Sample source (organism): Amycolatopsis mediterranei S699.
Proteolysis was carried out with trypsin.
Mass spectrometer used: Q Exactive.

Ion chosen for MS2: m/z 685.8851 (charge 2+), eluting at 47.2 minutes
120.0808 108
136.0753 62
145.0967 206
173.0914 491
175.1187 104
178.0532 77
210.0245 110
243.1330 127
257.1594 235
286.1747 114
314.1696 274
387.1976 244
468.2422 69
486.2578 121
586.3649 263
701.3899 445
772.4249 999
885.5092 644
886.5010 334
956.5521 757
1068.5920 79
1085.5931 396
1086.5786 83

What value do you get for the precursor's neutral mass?
1369.756 Da; that is (m/z − 1.00728) times 2.

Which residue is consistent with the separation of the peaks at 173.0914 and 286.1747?
Difference 113.0833, in line with leucine or isoleucine (L/I) (residue mass 113.0841).

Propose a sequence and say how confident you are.
TALEAIADQAVLR (very high)

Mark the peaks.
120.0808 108 unassigned
136.0753 62 unassigned
145.0967 206 a2
173.0914 491 b2
175.1187 104 y1
178.0532 77 unassigned
210.0245 110 unassigned
243.1330 127 internal-LE
257.1594 235 unassigned
286.1747 114 b3
314.1696 274 internal-ALE
387.1976 244 unassigned
468.2422 69 b5-H2O
486.2578 121 b5
586.3649 263 y5
701.3899 445 y6
772.4249 999 y7
885.5092 644 y8
886.5010 334 unassigned
956.5521 757 y9
1068.5920 79 unassigned
1085.5931 396 y10
1086.5786 83 unassigned

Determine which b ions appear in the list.
b2, b3 and b5.

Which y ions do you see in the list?
y1, y5, y6, y7, y8, y9 and y10.